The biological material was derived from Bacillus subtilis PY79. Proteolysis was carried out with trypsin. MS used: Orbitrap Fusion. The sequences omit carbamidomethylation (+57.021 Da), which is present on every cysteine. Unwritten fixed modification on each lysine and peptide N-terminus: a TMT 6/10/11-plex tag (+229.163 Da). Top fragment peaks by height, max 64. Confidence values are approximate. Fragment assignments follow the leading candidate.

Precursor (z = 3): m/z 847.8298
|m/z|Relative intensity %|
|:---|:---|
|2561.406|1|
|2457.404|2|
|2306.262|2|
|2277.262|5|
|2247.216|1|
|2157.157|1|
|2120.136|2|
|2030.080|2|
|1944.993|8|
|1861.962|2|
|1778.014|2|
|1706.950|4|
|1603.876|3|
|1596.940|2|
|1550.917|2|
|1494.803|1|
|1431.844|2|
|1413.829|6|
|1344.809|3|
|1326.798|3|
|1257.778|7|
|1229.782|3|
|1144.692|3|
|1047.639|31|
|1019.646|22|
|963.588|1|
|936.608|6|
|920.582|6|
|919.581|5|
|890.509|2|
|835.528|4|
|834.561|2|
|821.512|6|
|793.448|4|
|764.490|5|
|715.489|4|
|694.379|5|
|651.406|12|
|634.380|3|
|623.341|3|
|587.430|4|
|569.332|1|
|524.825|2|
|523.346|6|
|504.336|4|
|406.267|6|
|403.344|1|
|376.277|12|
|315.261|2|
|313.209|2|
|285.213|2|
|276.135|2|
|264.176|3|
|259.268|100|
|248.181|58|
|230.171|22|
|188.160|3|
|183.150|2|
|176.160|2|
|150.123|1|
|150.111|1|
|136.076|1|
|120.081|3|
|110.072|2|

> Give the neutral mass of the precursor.
Applying (m/z − 1.00728) × 3 yields 2540.468 Da.

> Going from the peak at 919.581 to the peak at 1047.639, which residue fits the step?
Delta = 128.058; match: glutamine (Q) (residue mass 128.059).

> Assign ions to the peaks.
376.28 [y1 +K]; 523.35 [y2 +F]; 651.41 [y3 +Q]; 764.49 [y4 +I]; 835.53 [y5 +A]; 963.59 [y6 +Q]; 587.43 [b1 +K]; 715.49 [b2 +Q]; 919.58 [b4 +FG]; 1047.64 [b5 +Q]; 1144.69 [b6 +P]; 1257.78 [b7 +I]; 1344.81 [b8 +S]; 1431.84 [b9 +S]; 1778.01 [b12 +FQA]; 634.38 [y3-NH3]; 1326.80 [b8-H2O]; 1413.83 [b9-H2O]; 834.56 [a3]; 1019.65 [a5]; 1229.78 [a7]; 120.08 [imm(F)]; 230.17 [tag ion]; 920.58 [b4 M+1]

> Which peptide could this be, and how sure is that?
KQFGQPISSFQAIQFK
Assignment confidence: 99%

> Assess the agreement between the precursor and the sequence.
The error is -1.9 ppm, given a calculated m/z of 847.8314.